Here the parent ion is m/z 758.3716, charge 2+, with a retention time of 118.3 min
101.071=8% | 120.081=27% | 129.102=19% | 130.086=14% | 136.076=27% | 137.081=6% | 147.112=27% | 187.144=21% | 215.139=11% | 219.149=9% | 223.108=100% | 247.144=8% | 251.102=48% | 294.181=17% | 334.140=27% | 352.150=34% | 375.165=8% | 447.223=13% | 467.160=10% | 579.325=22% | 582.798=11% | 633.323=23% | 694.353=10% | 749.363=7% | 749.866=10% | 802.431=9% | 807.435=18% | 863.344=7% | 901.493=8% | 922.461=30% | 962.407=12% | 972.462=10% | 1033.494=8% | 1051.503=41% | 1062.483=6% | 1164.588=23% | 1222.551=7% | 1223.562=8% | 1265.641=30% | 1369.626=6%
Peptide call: SYTLEDLDREFK [almost certain]
PTMs: none
Theoretical neutral mass: 1514.7253 Da
Precursor mass error: +2.2 ppm
Explained intensity: 87%
Protein's organism: Homo sapiens
Precursor neutral mass: 1514.729 Da
Residues the ladder does not order: S1-Y2, R9-E10
Annotated peaks:
147.11	y1
294.18	y2
579.33	y4
694.35	y5
807.44	y6
922.46	y7
1051.50	y8
1164.59	y9
582.80	y9^2
1265.64	y10
633.32	y10^2
251.10	b2
352.15	b3
1222.55	b10
1369.63	b11
129.10	y1-H2O
130.09	y1-NH3
1033.49	y8-H2O
334.14	b3-H2O
447.22	b4-H2O
223.11	a2
749.36	precursor-H2O^2
187.14	TL-CO internal
215.14	TL internal
120.08	F immonium
136.08	Y immonium
137.08	Y immonium isotope
749.87	precursor-H2O^2 isotope
1223.56	b10 isotope

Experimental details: The sample is from Homo sapiens. Fragmentation by HCD.